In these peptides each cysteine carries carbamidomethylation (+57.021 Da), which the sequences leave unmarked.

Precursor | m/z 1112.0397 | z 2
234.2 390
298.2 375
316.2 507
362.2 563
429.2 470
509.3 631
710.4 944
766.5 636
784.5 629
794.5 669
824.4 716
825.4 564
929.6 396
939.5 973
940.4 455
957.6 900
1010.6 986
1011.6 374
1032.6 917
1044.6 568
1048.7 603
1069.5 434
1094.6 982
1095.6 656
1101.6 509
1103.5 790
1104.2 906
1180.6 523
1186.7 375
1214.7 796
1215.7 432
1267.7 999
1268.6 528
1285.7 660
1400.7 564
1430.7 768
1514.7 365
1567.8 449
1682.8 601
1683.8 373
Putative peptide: VSELIDHYSGIANNSNFGASK
Conf.: 99%
Mods: none
Precursor error: +2.0 ppm
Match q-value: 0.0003
Precursor neutral mass: 2222.065 Da
Order taken from the database: V1-E3, I5-H7, S15-N16, G18-A19, S20-K21
Annotated peaks: 234.2 y2, 298.2 b3-H2O, 316.2 b3, 362.2 y4, 429.2 b4, 509.3 y5, 710.4 y7, 794.5 b7, 824.4 y8, 929.6 a8, 939.5 b8-H2O, 940.4 b8-H2O iso1, 957.6 b8, 1044.6 b9, 1101.6 b10, 1103.5 parent-H2O++, 1214.7 b11, 1215.7 b11 iso1, 1267.7 b12-H2O, 1268.6 b12-H2O iso1, 1285.7 b12

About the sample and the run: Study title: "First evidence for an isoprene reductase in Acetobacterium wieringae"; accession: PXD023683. Recorded for this sample: organism: enrichment culture (Acetobacterium wieringae and Comamonas sp.); material: cells; medium: H2/bicarbonate minimal medium; treatment: isoprene; time: 10 days. Proteins were cut into peptides with trypsin. Spectra from Orbitrap Fusion Lumos, fragmentation method HCD. Fragment m/z values are accurate only to about 0.5.